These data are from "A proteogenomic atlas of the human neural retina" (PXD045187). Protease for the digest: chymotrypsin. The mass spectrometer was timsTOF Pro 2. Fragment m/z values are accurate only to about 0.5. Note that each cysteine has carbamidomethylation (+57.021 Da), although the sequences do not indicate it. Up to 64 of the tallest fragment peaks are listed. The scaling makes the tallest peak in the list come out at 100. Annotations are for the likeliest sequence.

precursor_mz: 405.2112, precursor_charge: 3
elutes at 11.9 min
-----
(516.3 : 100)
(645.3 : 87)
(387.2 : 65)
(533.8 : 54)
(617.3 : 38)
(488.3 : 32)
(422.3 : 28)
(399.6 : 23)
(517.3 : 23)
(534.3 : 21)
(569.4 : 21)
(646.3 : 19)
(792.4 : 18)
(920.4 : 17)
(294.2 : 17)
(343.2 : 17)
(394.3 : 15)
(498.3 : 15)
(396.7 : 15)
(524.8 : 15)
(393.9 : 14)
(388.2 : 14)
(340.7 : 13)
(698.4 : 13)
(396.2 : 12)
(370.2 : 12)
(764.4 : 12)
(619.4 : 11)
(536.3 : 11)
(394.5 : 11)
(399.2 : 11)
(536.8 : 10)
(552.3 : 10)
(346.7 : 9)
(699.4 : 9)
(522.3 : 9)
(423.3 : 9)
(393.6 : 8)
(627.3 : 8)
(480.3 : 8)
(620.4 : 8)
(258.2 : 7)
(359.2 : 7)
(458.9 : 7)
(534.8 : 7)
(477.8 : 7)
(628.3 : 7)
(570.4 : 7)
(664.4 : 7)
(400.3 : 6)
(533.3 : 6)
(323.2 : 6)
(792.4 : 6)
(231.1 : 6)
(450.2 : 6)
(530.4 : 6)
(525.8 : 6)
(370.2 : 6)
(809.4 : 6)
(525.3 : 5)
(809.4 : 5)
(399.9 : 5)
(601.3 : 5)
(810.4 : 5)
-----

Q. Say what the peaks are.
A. 516.3 -> b4; 645.3 -> b5; 387.2 -> b3; 422.3 -> y3; 399.6 -> p-H2O 3+; 517.3 -> b4 iso1; 569.4 -> y4; 646.3 -> b5 iso1; 792.4 -> b6; 920.4 -> b7; 294.2 -> y2; 498.3 -> b4-H2O; 396.7 -> b6 2+; 524.8 -> b8 2+; 388.2 -> b3 iso1; 698.4 -> y5; 370.2 -> b3-NH3; 552.3 -> y4-NH3; 423.3 -> y3 iso1; 627.3 -> b5-H2O; 258.2 -> b2; 359.2 -> a3; 570.4 -> y4 iso1; 323.2 -> b5 2+; 809.4 -> y6-H2O

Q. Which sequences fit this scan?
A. RTEEEFKKF, probability 99%

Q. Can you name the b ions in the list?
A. b2, b3, b4, b5, b6, b7 and b8.

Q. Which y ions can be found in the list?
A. y2, y3, y4 and y5.